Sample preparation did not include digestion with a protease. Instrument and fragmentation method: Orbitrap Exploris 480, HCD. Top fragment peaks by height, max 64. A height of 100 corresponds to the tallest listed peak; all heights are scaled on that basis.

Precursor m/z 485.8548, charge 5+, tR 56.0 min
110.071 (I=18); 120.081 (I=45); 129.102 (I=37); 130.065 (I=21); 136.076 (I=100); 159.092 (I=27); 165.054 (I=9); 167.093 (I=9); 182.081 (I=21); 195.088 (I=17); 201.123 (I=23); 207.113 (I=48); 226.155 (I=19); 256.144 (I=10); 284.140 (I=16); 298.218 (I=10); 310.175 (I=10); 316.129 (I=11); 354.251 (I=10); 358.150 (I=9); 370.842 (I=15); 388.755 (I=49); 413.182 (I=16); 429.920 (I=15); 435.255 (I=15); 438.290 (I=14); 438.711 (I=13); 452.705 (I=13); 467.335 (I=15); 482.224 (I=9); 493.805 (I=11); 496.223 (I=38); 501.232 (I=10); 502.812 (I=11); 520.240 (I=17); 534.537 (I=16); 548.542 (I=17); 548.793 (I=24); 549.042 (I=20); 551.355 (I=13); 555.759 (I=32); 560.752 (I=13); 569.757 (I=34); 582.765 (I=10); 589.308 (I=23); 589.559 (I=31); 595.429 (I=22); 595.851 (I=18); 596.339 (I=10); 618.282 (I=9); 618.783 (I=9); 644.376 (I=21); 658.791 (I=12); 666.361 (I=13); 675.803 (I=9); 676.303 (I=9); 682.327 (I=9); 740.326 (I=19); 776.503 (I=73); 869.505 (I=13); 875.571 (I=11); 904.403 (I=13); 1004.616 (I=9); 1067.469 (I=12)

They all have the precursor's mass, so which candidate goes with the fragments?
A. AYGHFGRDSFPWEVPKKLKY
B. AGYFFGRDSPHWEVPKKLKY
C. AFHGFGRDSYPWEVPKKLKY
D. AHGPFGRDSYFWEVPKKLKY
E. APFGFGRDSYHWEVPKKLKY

AYGHFGRDSFPWEVPKKLKY, labeled A.

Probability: 0.99
Peak annotations:
- 110.071: immonium H
- 120.081: immonium F
- 136.076: immonium Y
- 159.092: immonium W
- 167.093: internal GH-CO
- 182.081: y1
- 195.088: internal GH
- 207.113: a2
- 226.155: internal PK
- 256.144: internal PW-CO
- 284.140: internal PW
- 310.175: y2
- 316.129: internal WE
- 354.251: internal PKK
- 358.150: internal YGH
- 388.755: y6^2+
- 413.182: internal PWE
- 429.920: y10^3+
- 438.290: y7^2+
- 452.705: b8^2+
- 467.335: internal PKKL
- 493.805: y8-H2O^2+
- 496.223: b9^2+
- 502.812: y8^2+
- 551.355: y4
- 560.752: b10-H2O^2+
- 569.757: b10^2+
- 595.429: internal PKKLK
- 595.851: y9^2+
- 618.282: b11^2+
- 618.783: b11^2+ M+1
- 644.376: y10^2+
- 666.361: y16^3+
- 776.503: y6
- 875.571: y7
- 904.403: b8
- 1004.616: y8